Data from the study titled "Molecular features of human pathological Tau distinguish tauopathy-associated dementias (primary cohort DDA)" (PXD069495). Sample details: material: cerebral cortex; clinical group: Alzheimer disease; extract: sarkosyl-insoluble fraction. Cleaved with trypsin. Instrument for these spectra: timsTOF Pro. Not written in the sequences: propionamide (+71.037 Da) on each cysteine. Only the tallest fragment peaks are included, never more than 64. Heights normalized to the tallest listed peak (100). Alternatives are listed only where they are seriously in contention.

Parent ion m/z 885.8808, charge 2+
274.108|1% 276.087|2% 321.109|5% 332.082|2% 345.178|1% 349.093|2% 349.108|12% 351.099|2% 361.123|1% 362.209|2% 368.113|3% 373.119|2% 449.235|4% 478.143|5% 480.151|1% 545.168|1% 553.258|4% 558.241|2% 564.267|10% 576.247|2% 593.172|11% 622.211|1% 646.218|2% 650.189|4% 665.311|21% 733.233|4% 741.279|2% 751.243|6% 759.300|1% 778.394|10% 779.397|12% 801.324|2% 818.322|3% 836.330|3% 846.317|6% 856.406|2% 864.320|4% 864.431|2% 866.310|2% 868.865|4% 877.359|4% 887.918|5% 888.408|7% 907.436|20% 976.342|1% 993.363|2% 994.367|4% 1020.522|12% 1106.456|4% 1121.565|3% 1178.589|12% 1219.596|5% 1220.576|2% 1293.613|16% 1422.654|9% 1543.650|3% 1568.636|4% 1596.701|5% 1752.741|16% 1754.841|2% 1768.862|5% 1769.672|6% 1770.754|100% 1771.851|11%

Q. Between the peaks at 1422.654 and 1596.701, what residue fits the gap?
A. The difference is 174.047, which corresponds to cysteine (C) with propionamide, residue mass 174.046.

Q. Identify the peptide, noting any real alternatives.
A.
- CCEDGTLELTDSNTK, probability 99%

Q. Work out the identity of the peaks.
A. parent (1770.754) | y6 (665.311) | y8 (907.436) | y12 (1293.613) | y11 (1178.589) | y9 (1020.522) | b4 (593.172) | y7 (778.394) | y5 (564.267) | y13 (1422.654) | b7-H2O (846.317) | b6 (751.243) | y14 (1596.701) | a2 (321.109) | b3 (478.143) | b7 (864.320) | b6-H2O (733.233) | b9 (1106.456) | parent-NH3^2 (877.359) | y4 (449.235) | b5 (650.189) | y10 (1121.565) | a7 (836.330) | y3 (362.209) | b8 (993.363) | y3-NH3 (345.178)

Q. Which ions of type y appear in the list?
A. y3, y4, y5, y6, y7, y8, y9, y10, y11, y12, y13 and y14.

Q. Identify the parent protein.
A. Protein 4.2 (EPB42, P16452), residues 398 to 412.